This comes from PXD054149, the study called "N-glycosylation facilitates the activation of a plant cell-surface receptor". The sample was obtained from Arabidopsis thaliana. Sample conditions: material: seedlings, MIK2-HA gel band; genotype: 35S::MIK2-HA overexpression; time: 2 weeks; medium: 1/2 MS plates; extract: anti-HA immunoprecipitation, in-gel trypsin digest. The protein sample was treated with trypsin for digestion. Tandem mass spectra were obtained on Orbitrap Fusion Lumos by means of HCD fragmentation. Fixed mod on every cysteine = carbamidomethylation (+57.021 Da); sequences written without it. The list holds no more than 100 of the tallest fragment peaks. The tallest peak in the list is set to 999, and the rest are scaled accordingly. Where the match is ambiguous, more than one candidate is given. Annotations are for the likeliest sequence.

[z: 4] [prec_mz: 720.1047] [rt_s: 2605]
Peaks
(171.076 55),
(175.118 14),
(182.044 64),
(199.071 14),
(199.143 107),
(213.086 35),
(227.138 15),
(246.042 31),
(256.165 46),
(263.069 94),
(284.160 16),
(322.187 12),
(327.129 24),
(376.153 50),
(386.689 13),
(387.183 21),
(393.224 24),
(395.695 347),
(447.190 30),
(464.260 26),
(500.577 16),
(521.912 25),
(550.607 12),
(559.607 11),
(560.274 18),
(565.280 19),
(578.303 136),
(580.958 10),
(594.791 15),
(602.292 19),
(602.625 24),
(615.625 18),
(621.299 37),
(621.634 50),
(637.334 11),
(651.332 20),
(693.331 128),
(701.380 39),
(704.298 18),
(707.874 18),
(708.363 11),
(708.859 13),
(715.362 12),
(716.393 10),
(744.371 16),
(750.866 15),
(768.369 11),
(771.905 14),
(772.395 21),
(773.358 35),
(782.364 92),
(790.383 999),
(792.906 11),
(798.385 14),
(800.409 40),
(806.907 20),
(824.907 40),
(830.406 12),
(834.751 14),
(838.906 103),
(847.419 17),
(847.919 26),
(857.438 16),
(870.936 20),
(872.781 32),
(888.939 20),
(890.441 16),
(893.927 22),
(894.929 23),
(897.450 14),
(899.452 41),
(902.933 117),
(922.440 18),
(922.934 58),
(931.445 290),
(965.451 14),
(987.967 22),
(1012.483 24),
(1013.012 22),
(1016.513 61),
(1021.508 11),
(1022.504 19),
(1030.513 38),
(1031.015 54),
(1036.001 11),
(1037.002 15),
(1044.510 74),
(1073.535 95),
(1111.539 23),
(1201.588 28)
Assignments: 171.076 int(GP(ox)), 175.118 y1, 199.071 b2-64, 199.143 int(P(ox)I-28), 213.086 int(PD), 227.138 int(P(ox)I), 263.069 b2, 284.160 int(GP(ox)I), 322.187 y2, 327.129 int(PDN), 376.153 b3, 386.689 y7-18^2, 387.183 y7-17^2, 393.224 y3, 395.695 y7^2, 447.190 b4, 464.260 y4, 521.912 b14^3, 559.607 b15^3, 560.274 b5, 578.303 y5, 602.292 b16^3, 602.625 b16^3 isotope, 621.299 b17^3, 621.634 b17^3 isotope, 693.331 y6, 773.358 y7-17, 782.364 b14^2, 790.383 y7, 798.385 b7, 834.751 y23^3, 838.906 b15^2, 893.927 b16-18^2, 897.450 b8, 902.933 b16^2, 922.440 b17-18^2, 922.934 b17-17^2, 931.445 b17^2, 987.967 b18^2, 1012.483 b9, 1016.513 y9, 1036.001 b19-17^2, 1044.510 b19^2, 1073.535 y10, 1111.539 b10, 1201.588 y11
Possible identities:
  DM(ox)LALTHVDVSHNNLQGP(ox)IPDNAAFR, 90%
Mods: oxidation on M2 and oxidation on P18 | Calculated monoisotopic mass: 2876.3875 Da | Precursor error: +0.7 ppm | Bonds covered: 20 of 25